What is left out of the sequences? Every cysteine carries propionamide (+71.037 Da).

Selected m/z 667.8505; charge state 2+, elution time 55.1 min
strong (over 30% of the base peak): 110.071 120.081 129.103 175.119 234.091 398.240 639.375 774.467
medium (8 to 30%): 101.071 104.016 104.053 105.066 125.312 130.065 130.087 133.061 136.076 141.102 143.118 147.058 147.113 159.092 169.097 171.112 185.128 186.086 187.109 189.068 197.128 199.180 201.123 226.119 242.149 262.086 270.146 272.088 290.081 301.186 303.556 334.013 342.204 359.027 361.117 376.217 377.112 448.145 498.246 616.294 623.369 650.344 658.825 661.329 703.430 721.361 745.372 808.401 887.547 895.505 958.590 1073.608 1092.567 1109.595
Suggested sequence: SCDALALTLTQK (very strong)
Modifications: only the fixed ones | Molecular formula: C56H99N15O20S | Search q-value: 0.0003 | Order taken from the database: S1-C2, L7-L9, T10-Q11
Interpreted peaks: y1-H2O (129.10); y7 (774.47); a2 (234.09); b2 (262.09); b3 (377.11); y10 (1073.61); y8 (887.55); y6 (703.43); y3 (376.22); imm Q (101.07); b4 (448.15); y1 (147.11); y9 (958.59); y1-NH3 (130.09); int. CDA (361.12)

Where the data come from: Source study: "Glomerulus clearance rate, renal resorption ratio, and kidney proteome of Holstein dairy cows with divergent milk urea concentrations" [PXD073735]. Biological source: Bos taurus. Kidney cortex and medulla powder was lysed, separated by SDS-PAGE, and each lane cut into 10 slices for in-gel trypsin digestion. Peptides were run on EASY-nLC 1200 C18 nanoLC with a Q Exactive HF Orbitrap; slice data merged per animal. Sample conditions: strain: German Holstein; material: kidney cortex and medulla; medium: total mixed ration, 15% crude protein. Proteins were cut into peptides with trypsin. MS/MS acquired on Q Exactive HF.